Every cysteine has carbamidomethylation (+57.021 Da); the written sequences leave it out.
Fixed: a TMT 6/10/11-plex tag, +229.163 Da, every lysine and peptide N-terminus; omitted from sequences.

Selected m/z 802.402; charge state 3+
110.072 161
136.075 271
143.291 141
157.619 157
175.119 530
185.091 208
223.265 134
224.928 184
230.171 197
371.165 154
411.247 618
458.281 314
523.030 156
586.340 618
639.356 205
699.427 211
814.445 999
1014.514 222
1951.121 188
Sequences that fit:
1) VEQIDPSTEYNNFIDVHR (probable)
Modifications: only the fixed ones
Molecular formula: C103[13C]4H162N27[15N]O35
Bonds covered: 8 of 17
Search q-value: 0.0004
From protein: Tyrosine-protein kinase Fer (FER, P16591)
Protein positions: 251-268
Species: Homo sapiens
Residues the ladder does not order: V1-E2, P6-Y10, N11-F13, I14-D15, V16-H17
Assignments: [(814.445, "b5+"), (411.247, "y3+"), (586.340, "b3+"), (175.119, "y1+"), (458.281, "b2+"), (136.075, "Imm-Y"), (1014.514, "y8+"), (699.427, "b4+"), (185.091, "int PS"), (639.356, "y5+"), (230.171, "cleaved tag"), (110.072, "Imm-H")]

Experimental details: organism=Homo sapiens. Recorded for this sample: material: lysate mix of HEK293, K-562, HepG2 cells and placenta; method: kinobeads pull-down, TMT labelled. Digestion protease: trypsin.